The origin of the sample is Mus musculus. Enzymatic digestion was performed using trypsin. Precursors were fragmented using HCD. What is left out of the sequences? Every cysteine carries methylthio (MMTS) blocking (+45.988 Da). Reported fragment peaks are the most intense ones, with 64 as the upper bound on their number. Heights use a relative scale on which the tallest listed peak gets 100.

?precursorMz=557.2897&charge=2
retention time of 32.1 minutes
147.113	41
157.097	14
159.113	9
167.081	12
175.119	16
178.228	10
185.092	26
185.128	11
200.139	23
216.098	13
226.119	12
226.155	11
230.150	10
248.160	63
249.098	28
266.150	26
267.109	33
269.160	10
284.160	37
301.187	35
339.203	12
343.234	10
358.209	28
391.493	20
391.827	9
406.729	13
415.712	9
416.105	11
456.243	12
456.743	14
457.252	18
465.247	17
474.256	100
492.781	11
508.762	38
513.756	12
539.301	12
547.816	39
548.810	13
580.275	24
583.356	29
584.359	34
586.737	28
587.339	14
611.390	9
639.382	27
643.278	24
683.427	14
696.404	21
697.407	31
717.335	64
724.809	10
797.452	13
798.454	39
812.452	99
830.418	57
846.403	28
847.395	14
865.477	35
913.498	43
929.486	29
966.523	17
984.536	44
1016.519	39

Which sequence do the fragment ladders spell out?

The 2+ precursor ion, m/z 557.2897, has neutral mass 1112.565 Da.

y ladder, read from the C-terminal end, beginning with water plus a proton (19.018):
y1 147.113: +128.095 = K
y 580.275: +433.162 = a gap, not read here
y 717.335: +137.060 = H
y 830.418: +113.083 = L/I
y 929.486: +99.068 = V
y 1016.519: +87.033 = S
End of the y ladder to MH+: 97.05 = P

From a start of one proton (1.007), the b ions read from the N-terminal end:
b2 185.092: +184.085 = perhaps P + S (order unknown)
b3 284.160: +99.068 = V

These steps get as far as PSVLH[433.162 Da]K, leaving the gaps open. Leu and Ile weigh the same, so both are written L.

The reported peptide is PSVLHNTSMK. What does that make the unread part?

NTSM accounts for the 433.162 gap (calc. 433.163).
Peptide mass: 1112.565 Da (calculated).

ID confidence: 99%
Peaks accounted for: {"y(1) +K": 147.113, "y(5)": 580.275, "y(6) +H": 717.335, "y(7) +L": 830.418, "y(7)++": 415.712, "y(8) +V": 929.486, "y(8)++": 465.247, "y(9) +S": 1016.519, "y(9)++": 508.762, "b(2) +PS": 185.092, "b(3) +V": 284.160, "y(8)-H2O++": 456.243, "b(2)-H2O": 167.081, "b(3)-H2O": 266.150, "a(2)": 157.097}